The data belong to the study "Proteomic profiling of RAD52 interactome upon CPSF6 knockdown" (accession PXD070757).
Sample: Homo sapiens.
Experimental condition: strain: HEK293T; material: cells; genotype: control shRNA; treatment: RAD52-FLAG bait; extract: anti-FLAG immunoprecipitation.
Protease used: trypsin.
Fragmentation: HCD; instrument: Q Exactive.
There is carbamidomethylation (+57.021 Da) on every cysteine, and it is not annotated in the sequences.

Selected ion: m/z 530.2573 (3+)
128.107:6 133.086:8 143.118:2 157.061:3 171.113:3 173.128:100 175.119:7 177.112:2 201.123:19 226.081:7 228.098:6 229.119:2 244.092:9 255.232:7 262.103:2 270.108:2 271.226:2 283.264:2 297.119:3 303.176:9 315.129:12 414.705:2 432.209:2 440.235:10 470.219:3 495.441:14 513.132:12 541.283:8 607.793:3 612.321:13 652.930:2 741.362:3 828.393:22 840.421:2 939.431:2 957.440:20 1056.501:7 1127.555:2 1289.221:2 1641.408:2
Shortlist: {"SLSSSAVESEATHQR": 0.99}
Mods: none
Explained intensity: 73%
Bonds covered: 12 of 14
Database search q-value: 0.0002
Taxon: Homo sapiens
Fragment assignments: 175.12 [y1], 303.18 [y2], 440.24 [y3], 541.28 [y4], 612.32 [y5], 741.36 [y6], 828.39 [y7], 414.71 [y7++], 957.44 [y8], 1056.50 [y9], 1127.56 [y10], 607.79 [y11++], 201.12 [b2], 939.43 [y8-H2O], 470.22 [y8-H2O++], 173.13 [a2], 143.12 [int. AV-CO], 171.11 [int. AV], 229.12 [int. VE], 244.09 [int. SSS-H2O], 262.10 [int. SSS]